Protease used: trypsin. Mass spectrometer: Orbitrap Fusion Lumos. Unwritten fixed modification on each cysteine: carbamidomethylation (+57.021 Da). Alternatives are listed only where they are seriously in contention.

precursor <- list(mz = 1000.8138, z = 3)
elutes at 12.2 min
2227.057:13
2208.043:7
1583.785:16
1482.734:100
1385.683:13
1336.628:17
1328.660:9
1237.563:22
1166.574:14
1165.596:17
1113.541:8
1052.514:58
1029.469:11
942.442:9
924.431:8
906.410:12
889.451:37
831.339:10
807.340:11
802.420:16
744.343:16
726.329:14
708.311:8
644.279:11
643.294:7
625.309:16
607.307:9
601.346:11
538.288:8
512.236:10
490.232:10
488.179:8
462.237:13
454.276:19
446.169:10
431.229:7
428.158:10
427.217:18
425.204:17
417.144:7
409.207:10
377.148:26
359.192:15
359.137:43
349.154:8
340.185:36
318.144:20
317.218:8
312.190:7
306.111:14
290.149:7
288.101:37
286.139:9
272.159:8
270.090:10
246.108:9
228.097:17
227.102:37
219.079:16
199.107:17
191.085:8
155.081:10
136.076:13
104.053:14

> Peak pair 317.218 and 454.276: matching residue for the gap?
Taking the difference yields 137.058, in agreement with histidine (H), residue mass 137.059.

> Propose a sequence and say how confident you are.
MSSAISPTPEISSETPGYIYSSNFHAVK
Reliability: 99%

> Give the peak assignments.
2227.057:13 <?>
2208.043:7 <y20-H2O>
1583.785:16 <y14>
1482.734:100 <y13>
1385.683:13 <y12>
1336.628:17 <?>
1328.660:9 <y11>
1237.563:22 <?>
1166.574:14 <?>
1165.596:17 <y10>
1113.541:8 <y20^2+>
1052.514:58 <y9>
1029.469:11 <?>
942.442:9 <?>
924.431:8 <?>
906.410:12 <?>
889.451:37 <y8>
831.339:10 <?>
807.340:11 <?>
802.420:16 <y7>
744.343:16 <?>
726.329:14 <?>
708.311:8 <?>
644.279:11 <?>
643.294:7 <int. PEISSE>
625.309:16 <?>
607.307:9 <?>
601.346:11 <y5>
538.288:8 <int. PTPEI>
512.236:10 <?>
490.232:10 <b5>
488.179:8 <?>
462.237:13 <a5>
454.276:19 <y4>
446.169:10 <?>
431.229:7 <int. PGYI>
428.158:10 <?>
427.217:18 <int. PEIS>
425.204:17 <int. PTPE>
417.144:7 <?>
409.207:10 <?>
377.148:26 <b4>
359.192:15 <int. SSAI>
359.137:43 <b4-H2O>
349.154:8 <a4>
340.185:36 <int. PEI>
318.144:20 <int. PGY>
317.218:8 <y3>
312.190:7 <?>
306.111:14 <b3>
290.149:7 <?>
288.101:37 <b3-H2O>
286.139:9 <int. SPT>
272.159:8 <int. SAI>
270.090:10 <?>
246.108:9 <int. SSA>
228.097:17 <int. SSA-H2O>
227.102:37 <int. PE>
219.079:16 <b2>
199.107:17 <int. PT>
191.085:8 <a2>
155.081:10 <int. PG>
136.076:13 <Imm-Y>
104.053:14 <Imm-M>

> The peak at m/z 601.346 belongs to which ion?
What appears at m/z 601.346 is y5, namely the last 5 residues (FHAVK), charge 1+.

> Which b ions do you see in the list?
b2, b3, b4 and b5.

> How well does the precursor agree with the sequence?
From the calculated m/z, 1000.8147, an error of -0.9 ppm follows.